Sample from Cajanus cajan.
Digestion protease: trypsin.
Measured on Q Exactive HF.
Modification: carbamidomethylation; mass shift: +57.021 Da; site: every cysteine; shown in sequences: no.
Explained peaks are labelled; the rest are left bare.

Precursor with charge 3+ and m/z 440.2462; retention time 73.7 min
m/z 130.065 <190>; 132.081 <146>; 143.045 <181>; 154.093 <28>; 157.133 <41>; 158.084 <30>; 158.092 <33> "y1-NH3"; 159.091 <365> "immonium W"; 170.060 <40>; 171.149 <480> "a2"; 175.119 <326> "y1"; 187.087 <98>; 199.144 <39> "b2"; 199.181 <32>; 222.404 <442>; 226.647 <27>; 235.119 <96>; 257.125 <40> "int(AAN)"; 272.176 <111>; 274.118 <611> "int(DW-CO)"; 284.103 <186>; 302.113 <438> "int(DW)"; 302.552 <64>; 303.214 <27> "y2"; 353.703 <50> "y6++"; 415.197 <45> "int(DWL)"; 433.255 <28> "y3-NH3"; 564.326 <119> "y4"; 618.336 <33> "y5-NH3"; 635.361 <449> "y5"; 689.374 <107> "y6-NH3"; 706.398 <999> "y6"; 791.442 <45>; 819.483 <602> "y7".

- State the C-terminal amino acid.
  R (arginine).

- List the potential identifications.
  1) VVDWLAANFKR: very strong